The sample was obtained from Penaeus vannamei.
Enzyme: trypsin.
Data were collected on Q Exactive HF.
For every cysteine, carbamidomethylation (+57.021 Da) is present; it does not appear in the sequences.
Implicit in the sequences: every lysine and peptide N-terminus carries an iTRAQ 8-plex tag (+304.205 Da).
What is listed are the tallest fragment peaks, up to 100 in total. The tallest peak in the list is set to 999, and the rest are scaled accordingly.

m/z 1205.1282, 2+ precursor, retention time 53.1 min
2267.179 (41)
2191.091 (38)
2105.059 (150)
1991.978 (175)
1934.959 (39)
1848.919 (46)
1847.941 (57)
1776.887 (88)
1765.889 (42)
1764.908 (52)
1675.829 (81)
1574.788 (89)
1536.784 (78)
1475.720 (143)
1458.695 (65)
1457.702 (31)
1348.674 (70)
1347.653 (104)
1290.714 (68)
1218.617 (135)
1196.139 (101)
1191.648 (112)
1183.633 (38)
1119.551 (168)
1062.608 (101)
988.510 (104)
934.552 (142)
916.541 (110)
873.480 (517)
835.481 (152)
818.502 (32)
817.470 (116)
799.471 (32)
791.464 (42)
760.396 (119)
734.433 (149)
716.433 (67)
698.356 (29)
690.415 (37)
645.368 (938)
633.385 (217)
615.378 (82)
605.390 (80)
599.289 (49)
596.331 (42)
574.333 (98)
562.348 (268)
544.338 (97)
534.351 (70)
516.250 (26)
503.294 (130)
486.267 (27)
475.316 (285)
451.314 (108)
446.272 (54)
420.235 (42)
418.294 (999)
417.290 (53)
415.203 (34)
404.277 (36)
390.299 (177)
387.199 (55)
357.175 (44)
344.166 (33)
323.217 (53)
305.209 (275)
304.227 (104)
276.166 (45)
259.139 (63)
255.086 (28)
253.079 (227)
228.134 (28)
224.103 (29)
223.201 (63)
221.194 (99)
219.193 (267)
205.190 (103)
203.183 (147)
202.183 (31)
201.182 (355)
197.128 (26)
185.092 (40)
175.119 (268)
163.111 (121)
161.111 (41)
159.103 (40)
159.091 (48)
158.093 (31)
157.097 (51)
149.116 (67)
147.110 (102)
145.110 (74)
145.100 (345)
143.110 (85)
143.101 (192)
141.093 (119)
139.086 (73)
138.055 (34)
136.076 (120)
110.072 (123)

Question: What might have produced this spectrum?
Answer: LGSATTVQEVMDLDAAGGITR (almost certain, 99%)

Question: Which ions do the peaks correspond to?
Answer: 158.09 = y1-NH3; 175.12 = y1; 228.13 = int(VQ); 259.14 = y2-NH3; 276.17 = y2; 357.18 = int(VQE); 390.30 = a1; 418.29 = b1; 446.27 = y4; 475.32 = b2; 486.27 = y5-NH3; 503.29 = y5; 534.35 = a3; 544.34 = b3-H2O; 562.35 = b3; 574.33 = y6; 605.39 = a4; 615.38 = b4-H2O; 633.39 = b4; 645.37 = y7; 716.43 = b5-H2O; 734.43 = b5; 760.40 = y8; 817.47 = b6-H2O; 835.48 = b6; 873.48 = y9; 916.54 = b7-H2O; 934.55 = b7; 988.51 = y10; 1062.61 = b8; 1119.55 = y11; 1191.65 = b9; 1196.14 = prec-H2O^2; 1218.62 = y12; 1290.71 = b10; 1347.65 = y13; 1457.70 = y14-H2O; 1458.70 = y14-NH3; 1475.72 = y14; 1536.78 = b12; 1574.79 = y15; 1675.83 = y16; 1764.91 = b14; 1776.89 = y17; 1847.94 = y18; 1934.96 = y19; 1991.98 = y20

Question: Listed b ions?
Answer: b1, b2, b3, b4, b5, b6, b7, b8, b9, b10, b12 and b14.

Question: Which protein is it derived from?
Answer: Laccase 2 (A0A7D6JAQ6), residues 516 to 536 (not unique: other genes encoding it, 1).

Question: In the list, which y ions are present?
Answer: y1, y2, y4, y5, y6, y7, y8, y9, y10, y11, y12, y13, y14, y15, y16, y17, y18, y19 and y20.